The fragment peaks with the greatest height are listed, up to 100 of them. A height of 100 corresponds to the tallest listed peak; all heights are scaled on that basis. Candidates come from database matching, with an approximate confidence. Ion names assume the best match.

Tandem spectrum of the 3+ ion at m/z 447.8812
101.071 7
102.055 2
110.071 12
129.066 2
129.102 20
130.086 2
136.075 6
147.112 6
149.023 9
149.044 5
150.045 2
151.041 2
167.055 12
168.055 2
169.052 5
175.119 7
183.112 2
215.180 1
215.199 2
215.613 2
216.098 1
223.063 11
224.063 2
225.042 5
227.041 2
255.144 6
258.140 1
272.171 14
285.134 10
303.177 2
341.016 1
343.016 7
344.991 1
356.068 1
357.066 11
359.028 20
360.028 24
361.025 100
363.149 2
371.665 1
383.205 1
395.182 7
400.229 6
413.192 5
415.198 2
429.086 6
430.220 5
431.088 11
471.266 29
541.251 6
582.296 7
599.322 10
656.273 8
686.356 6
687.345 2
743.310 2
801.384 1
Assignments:
mz,ion
175.119,y1+
272.171,y2+
400.229,y3+
471.266,y4+
599.322,y5+
686.356,y6+
801.384,y7+
285.134,b2+
413.192,b3+
541.251,b4+
656.273,b5+
743.310,b6+
255.144,y2-NH3+
383.205,y3-NH3+
582.296,y5-NH3+
395.182,b3-H2O+
363.149,b6-H2O++
101.071,imm(Q)
110.071,imm(H)
Rank 1: HFQQDSQAQPR - 99%
Modified residues: none; Precursor mass error: -0.3 ppm; Share of listed intensity explained: 33%; Cleavages seen: 9 of 10; Protein's organism: Nasonia vitripennis; Neutral mass: 1340.622 Da; Residues the ladder does not order: H1-F2

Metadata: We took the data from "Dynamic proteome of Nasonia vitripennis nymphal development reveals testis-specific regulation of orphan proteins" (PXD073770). Species of origin: Nasonia vitripennis. Enzymatic digestion was performed using trypsin. Analysis was carried out on Q Exactive HF.